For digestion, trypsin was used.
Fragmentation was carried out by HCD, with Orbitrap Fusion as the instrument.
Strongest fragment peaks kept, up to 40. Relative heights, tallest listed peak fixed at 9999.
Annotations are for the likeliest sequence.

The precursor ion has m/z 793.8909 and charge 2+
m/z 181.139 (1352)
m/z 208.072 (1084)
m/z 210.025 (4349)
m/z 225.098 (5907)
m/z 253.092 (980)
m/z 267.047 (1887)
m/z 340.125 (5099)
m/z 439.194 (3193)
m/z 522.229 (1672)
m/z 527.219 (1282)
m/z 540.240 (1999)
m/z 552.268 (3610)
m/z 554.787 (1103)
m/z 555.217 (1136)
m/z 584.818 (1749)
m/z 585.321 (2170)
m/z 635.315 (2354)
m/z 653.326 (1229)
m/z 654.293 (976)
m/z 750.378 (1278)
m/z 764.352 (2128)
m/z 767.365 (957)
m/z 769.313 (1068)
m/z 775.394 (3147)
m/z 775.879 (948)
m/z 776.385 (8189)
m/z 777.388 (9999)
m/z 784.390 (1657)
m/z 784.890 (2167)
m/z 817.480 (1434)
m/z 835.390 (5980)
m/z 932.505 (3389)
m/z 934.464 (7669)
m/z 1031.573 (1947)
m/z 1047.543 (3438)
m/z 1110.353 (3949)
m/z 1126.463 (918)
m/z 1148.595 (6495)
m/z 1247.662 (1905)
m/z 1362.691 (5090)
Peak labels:
b2 225.098
int(HD) 253.092
b3 340.125
b4 439.194
b5-H2O 522.229
b5 540.240
b6-H2O 635.315
b6 653.326
y14++ 750.378
y7 764.352
p-H2O++ 784.890
y8 835.390
y9 934.464
y10 1047.543
y11 1148.595
y12 1247.662
y13 1362.691
Matches:
#1 SHDVTIVANSTEASR: 99%
PTMs: none | Formula: C64H107N21O26 | Precursor mass error: -1.5 ppm | Backbone bonds with an ion: 8 of 14 | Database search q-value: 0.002 | Measured neutral mass: 1585.767 Da